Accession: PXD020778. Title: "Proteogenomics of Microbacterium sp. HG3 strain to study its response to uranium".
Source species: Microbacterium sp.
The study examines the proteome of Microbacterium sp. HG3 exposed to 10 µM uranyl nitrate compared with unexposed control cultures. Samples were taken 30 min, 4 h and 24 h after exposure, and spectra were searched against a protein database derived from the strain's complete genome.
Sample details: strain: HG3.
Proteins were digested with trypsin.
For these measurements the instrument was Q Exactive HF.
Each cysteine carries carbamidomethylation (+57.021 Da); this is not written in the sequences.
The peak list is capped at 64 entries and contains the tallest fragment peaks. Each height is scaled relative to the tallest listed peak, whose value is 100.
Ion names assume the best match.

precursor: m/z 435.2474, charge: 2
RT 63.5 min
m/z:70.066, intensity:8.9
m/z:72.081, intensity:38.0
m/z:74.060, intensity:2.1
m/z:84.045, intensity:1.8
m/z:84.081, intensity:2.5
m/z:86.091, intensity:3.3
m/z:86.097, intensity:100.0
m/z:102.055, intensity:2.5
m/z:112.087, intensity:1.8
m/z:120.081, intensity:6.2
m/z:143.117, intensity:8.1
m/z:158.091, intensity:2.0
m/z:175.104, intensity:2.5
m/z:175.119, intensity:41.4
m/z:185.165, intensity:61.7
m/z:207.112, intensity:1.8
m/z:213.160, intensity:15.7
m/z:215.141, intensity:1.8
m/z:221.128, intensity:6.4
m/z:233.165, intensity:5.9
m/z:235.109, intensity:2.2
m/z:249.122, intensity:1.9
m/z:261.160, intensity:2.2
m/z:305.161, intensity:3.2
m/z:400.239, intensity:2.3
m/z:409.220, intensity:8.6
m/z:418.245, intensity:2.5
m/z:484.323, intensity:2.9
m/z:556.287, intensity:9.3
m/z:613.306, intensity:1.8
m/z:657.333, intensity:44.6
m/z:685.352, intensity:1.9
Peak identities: y1 +R (175.12); y3 +SF (409.22); y4 +F (556.29); y5 +T (657.33); b2 +LV (213.16); y1-NH3 (158.09); y2-NH3 (305.16); a2 (185.17); int. FS-CO (207.11); int. TF-CO (221.13); int. FS (235.11); int. TF (249.12); imm. V (72.08); imm. T (74.06); imm. L/I (86.10); imm. R-NH3 (112.09); imm. F (120.08)
Sequence: LVTFSFR - 0.98
PTMs: none
Molecular formula: C42H64N10O10
Calculated mass: 868.4807 Da
Precursor error: -0.5 ppm
Explained intensity: 87%